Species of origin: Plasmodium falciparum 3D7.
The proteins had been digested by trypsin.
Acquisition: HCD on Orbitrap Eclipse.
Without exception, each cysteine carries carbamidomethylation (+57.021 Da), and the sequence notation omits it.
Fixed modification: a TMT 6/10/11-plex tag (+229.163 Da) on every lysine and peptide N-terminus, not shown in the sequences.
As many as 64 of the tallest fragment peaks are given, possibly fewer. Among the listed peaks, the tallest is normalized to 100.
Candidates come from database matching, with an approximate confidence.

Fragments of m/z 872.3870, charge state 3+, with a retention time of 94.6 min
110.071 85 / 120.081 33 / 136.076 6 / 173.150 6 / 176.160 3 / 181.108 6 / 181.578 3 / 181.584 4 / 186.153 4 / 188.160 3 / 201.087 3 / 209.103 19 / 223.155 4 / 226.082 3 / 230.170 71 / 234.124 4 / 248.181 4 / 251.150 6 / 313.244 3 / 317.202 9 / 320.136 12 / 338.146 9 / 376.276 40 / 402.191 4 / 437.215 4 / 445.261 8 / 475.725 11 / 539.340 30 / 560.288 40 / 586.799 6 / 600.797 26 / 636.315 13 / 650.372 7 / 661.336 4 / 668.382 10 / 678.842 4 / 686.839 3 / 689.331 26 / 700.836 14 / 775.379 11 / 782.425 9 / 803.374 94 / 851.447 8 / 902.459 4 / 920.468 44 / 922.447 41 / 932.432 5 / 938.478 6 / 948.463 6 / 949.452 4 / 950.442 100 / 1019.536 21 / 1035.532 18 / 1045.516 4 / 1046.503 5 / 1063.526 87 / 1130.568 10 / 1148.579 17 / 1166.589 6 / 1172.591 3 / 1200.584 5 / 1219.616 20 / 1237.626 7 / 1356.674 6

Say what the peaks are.
376.28 (y1+), 539.34 (y2+), 668.38 (y3+), 782.43 (y4+), 317.20 (b1+), 445.26 (b2+), 560.29 (b3+), 689.33 (b4+), 803.37 (b5+), 950.44 (b6+), 1063.53 (b7+), 1200.58 (b8+), 600.80 (b8++), 636.32 (b9++), 700.84 (b10++), 650.37 (y3-H2O+), 851.45 (y5-H3PO4+), 932.43 (b6-H2O+), 1045.52 (b7-H2O+), 1046.50 (b7-NH3+), 661.34 (a4+), 775.38 (a5+), 922.45 (a6+), 1035.53 (a7+), 1172.59 (a8+), 181.11 (int(HA-CO)), 201.09 (int(AE)), 209.10 (int(HA)), 223.16 (int(LH-CO)), 251.15 (int(LH)), 320.14 (int(HAE-H2O)), 338.15 (int(HAE)), 437.22 (int(HAEV)), 110.07 (Imm-H), 120.08 (Imm-F), 136.08 (Imm-Y), 230.17 (cleaved tag)

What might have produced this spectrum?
{"SQDENFLHAEVS[Phospho]S[Phospho]NEYK": "very strong"}